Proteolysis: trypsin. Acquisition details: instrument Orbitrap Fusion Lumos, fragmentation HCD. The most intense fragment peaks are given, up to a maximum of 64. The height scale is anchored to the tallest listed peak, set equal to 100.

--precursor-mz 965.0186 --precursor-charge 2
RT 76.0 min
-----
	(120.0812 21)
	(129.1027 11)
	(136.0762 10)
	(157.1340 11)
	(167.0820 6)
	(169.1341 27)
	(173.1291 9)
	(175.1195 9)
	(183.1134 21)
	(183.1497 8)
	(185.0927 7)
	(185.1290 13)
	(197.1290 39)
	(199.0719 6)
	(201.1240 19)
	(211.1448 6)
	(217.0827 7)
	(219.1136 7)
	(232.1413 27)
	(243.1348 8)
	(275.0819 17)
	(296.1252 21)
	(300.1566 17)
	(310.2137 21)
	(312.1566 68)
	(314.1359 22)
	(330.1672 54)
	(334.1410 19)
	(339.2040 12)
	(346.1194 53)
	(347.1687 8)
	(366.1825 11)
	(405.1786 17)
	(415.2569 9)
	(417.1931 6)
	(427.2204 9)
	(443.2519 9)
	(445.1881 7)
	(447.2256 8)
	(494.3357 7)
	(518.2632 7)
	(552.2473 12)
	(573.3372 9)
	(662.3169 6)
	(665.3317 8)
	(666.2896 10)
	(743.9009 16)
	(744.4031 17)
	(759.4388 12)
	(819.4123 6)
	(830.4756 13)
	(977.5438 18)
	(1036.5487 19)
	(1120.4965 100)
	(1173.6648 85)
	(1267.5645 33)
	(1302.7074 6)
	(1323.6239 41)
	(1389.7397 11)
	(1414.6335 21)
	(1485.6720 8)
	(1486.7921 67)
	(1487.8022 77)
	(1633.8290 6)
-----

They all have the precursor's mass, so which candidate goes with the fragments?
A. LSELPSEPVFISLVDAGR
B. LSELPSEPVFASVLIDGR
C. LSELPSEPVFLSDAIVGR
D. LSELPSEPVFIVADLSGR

Final answer: B, LSELPSEPVFASVLIDGR. How many b and y ions does each candidate match? 12 for A, 15 for B, 12 for C and 12 for D.

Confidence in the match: 99%
What each peak is: y1+ +R 175.1195; y2+ +G 232.1413; y3+ +D 347.1687; y5+ +LI 573.3372; y7+ +SV 759.4388; y8+ +A 830.4756; y9+ +F 977.5438; y11+ +PV 1173.6648; y12+ +E 1302.7074; y13+ +S 1389.7397; y14+ +P 1486.7921; y14++ 743.9009; b2+ +LS 201.1240; b3+ +E 330.1672; b4+ +L 443.2519; b2-H2O+ 183.1134; b3-H2O+ 312.1566; a2+ 173.1291; a4+ 415.2569; internal-PSE-H2O 296.1252; internal-PSE 314.1359; internal-SELP 427.2204; immonium F 120.0812; y14++ 13C 744.4031; y14+ 13C 1487.8022